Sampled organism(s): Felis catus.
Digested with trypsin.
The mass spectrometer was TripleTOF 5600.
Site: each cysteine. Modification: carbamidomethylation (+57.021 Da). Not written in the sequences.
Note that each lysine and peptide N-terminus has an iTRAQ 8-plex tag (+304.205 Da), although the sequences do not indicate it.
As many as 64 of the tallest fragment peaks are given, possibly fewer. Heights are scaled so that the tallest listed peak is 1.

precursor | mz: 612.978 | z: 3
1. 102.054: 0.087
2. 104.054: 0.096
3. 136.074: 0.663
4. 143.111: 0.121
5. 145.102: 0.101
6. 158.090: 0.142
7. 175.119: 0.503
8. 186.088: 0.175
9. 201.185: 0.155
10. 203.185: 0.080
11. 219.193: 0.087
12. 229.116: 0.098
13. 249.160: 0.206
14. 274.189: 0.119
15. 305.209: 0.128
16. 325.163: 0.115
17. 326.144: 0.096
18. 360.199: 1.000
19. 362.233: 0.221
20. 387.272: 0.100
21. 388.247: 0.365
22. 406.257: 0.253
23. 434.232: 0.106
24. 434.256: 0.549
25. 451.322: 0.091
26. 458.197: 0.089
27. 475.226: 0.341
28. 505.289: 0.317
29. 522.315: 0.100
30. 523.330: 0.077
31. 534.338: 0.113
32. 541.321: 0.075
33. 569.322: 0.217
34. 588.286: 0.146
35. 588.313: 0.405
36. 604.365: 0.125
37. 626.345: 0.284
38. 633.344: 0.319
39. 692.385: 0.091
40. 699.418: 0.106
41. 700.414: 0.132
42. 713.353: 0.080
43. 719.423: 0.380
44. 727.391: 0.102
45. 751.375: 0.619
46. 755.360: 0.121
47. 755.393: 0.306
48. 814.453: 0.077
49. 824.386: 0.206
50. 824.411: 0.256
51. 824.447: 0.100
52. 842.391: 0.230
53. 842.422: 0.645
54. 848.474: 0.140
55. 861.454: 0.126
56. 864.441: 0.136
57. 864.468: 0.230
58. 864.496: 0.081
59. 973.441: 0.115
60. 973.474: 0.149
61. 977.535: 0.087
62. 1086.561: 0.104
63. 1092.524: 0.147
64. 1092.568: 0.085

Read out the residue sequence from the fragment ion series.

Neutral precursor mass: 1835.912 Da, from m/z 612.978 at charge 3+.

Here is the y series, read from the C-terminus and starting from water plus a proton (19.018):
y1 175.119: +156.101 = R
y3 360.199: +185.080 = possibly A + N, or G + Q
y4 475.226: +115.027 = D
y5 588.313: +113.087 = L/I
y6 751.375: +163.062 = Y
y7 864.468: +113.093 = L/I
Remaining mass between the last y ion and MH+: 972.45 = an unread stretch

b series from the N-terminal end, starting value H+ (1.007):
b1 406.257: +405.250 = T with the terminal +304.21
b2 569.322: +163.065 = Y
b3 626.345: +57.023 = G
b4 755.393: +129.048 = E
b5 842.422: +87.029 = S
b6 973.474: +131.052 = M
b7 1086.561: +113.087 = L/I

Reading, N- to C-terminus: TYGESMLYLD[gap 185.080]R (unresolved stretches are given as masses). Read L as L or I.

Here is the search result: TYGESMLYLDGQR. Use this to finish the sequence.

GQ accounts for the 185.080 gap (calc. 185.080).
Total: 1835.903 Da calculated, 1835.912 Da from the precursor.

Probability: 99%
Labelled peaks: 102.054 (E immonium), 104.054 (M immonium), 136.074 (Y immonium), 158.090 (y1-NH3), 175.119 (y1), 186.088 (internal GQ), 229.116 (y4-H2O^2), 360.199 (y3), 406.257 (b1), 458.197 (y4-NH3), 475.226 (y4), 541.321 (a2), 569.322 (b2), 588.313 (y5), 626.345 (b3), 727.391 (a4), 751.375 (y6), 755.393 (b4), 824.411 (b5-H2O), 842.422 (b5), 864.468 (y7), 973.474 (b6), 1086.561 (b7)